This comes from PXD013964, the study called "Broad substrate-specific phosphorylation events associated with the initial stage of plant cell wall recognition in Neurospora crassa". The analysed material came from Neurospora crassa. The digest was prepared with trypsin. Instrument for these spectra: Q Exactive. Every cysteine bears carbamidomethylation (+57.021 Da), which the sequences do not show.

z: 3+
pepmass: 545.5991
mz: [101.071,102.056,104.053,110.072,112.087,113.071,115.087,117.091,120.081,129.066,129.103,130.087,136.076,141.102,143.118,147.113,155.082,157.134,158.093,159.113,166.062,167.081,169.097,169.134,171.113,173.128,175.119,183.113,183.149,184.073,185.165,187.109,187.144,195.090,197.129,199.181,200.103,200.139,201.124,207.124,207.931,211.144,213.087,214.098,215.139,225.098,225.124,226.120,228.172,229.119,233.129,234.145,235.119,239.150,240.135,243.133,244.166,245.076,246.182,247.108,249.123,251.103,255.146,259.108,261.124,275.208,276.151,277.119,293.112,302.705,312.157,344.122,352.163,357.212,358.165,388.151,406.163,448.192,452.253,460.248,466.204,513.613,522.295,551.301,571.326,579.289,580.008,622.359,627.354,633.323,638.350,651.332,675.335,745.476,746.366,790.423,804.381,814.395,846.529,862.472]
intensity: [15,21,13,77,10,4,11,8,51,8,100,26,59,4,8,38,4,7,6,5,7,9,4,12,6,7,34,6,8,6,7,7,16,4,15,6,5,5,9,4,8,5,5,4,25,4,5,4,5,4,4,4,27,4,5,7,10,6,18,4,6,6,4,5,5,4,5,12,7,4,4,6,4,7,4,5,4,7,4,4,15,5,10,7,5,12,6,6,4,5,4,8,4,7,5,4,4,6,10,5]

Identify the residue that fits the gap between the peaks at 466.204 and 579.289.
The match is leucine or isoleucine (L/I): gap 113.085, residue mass 113.084.

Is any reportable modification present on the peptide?
The answer is no.

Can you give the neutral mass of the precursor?
1633.775 Da, from (m/z − 1.00728) × 3.

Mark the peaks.
147.113 y1, 246.182 y2, 522.295 y4, 651.332 y5, 814.395 y6, 235.119 b2, 466.204 b5, 579.289 b6, 129.103 y1-H2O, 130.087 y1-NH3, 228.172 y2-H2O, 357.212 y3-H2O, 633.323 y5-H2O, 448.192 b5-H2O, 207.124 a2, 388.151 EFE-H2O internal, 406.163 EFE internal, 101.071 Q immonium, 102.056 E immonium, 110.072 H immonium, 120.081 F immonium, 136.076 Y immonium

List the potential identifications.
PHSSGLNQYEFEVK
Assignment confidence: 99%

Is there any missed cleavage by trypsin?
Missed sites: 0.

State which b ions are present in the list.
b2, b5 and b6.

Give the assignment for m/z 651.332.
The annotation at m/z 651.332 is y5, which stands for the last 5 residues (EFEVK), charge 1+.